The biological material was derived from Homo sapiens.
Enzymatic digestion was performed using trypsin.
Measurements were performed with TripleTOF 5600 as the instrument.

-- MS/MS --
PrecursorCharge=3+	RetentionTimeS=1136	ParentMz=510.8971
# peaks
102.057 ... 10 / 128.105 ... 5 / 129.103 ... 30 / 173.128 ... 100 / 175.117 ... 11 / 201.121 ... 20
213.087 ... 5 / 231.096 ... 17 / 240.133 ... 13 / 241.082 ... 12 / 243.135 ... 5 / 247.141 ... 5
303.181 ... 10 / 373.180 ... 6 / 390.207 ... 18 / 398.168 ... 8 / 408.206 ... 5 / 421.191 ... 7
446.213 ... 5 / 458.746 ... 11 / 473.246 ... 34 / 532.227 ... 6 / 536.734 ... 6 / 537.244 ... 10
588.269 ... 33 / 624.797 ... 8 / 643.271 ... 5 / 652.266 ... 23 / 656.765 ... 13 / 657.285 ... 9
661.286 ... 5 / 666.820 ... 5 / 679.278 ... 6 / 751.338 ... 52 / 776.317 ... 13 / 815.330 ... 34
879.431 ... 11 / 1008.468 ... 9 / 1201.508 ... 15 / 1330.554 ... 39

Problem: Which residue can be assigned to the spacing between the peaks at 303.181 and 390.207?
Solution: Peak-to-peak difference 87.026; matches serine (S), residue mass 87.032.

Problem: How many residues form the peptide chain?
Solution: Length: 13 residues.

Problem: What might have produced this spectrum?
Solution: SLEEEKYDM[Oxidation]SGAR
Reliability: firm

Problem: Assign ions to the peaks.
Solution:
ion	m/z
a2	173.128
y1	175.117
b2	201.121
y3	303.181
y4-NH3	373.180
y4	390.207
y5-CH4SO	473.246
y9(2+)	536.734
y5	537.244
y6-CH4SO	588.269
b11(2+)	643.271
y6	652.266
y11-H2O(2+)	656.765
y7-CH4SO	751.338
y7	815.330
y8-CH4SO	879.431
y9-CH4SO	1008.468
y10	1201.508
y11	1330.554

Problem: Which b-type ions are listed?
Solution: b2 and b11.